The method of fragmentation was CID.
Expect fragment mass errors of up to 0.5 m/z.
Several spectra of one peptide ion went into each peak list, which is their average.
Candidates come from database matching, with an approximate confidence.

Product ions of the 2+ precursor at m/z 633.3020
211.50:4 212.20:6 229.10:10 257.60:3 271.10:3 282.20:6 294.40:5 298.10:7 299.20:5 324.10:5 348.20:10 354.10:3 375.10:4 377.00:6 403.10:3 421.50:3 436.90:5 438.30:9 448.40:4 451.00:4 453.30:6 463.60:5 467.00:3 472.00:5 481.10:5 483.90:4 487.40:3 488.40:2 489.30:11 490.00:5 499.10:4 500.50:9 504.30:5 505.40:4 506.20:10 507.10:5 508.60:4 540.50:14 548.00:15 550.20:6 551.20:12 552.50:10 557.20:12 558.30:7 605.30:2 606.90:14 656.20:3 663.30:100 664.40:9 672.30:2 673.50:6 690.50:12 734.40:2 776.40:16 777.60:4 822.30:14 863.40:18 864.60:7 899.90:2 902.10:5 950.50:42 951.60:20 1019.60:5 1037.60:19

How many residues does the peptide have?
The peptide is 13 residues long.

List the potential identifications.
NNSSSISPSSSAK
Match probability: 0.99

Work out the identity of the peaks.
663.30 y(7) | 776.40 y(8) | 863.40 y(9) | 950.50 y(10) | 1037.60 y(11) | 229.10 b(2) | 403.10 b(4) | 1019.60 y(11)-H2O | 212.20 b(2)-NH3 | 298.10 b(3)-H2O | 672.30 b(7)-H2O | 664.40 y(7)+i | 777.60 y(8)+i | 864.60 y(9)+i | 951.60 y(10)+i

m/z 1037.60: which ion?
The peak at m/z 1037.60 is assigned to y(11), which represents the last 11 residues (SSSISPSSSAK), charge 1+.

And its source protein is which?
CTD kinase subunit alpha (lsk1, O14098), residues 50 to 62.

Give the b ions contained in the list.
b2 and b4.

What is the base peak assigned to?
Ion: y(7). m/z: 663.30. Corresponds to the last 7 residues (SPSSSAK), charge 1+.